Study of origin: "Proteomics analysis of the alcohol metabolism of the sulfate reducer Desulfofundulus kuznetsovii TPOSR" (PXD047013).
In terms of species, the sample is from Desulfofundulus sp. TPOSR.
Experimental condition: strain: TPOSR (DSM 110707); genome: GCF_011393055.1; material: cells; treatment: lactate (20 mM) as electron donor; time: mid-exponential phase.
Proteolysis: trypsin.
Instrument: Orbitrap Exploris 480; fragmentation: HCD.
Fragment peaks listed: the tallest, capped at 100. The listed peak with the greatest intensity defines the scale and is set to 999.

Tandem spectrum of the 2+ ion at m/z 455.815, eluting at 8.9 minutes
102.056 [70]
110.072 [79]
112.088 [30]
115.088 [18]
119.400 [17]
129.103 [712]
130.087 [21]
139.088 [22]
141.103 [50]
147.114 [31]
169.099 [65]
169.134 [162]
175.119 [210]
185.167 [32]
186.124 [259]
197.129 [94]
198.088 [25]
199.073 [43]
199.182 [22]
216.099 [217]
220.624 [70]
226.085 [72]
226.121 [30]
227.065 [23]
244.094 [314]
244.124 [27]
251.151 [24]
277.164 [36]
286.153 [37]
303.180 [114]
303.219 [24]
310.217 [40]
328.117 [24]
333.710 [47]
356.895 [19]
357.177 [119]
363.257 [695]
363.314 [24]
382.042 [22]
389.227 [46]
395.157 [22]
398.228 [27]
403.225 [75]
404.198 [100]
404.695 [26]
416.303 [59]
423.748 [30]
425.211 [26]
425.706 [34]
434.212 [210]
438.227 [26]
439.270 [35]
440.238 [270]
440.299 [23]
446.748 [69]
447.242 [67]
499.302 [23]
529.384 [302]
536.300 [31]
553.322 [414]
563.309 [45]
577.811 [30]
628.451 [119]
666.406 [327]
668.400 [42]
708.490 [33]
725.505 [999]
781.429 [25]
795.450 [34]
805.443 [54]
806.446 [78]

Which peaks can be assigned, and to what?
  175.119 y1
  303.219 y2
  416.303 y3
  529.384 y4
  628.451 y5
  725.505 y6
  363.257 y6 2+
  186.124 b2
  169.099 b2-NH3
  112.088 immonium R-NH3

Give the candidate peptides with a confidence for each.
GKPVLLKR [confident]

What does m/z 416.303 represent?
m/z 416.303, ion y3, the last 3 residues (LKR), charge 1+.

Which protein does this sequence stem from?
3-deoxy-D-arabinoheptulosonate-7-phosphate synthase (SAMN02745219_00384, A0A1M6BBX5, Desulfofundulus thermosubterraneus), residues 201 to 208 (other genes whose proteins hold it: 1).

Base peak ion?
m/z 725.505 represents y6, namely the last 6 residues (PVLLKR), charge 1+.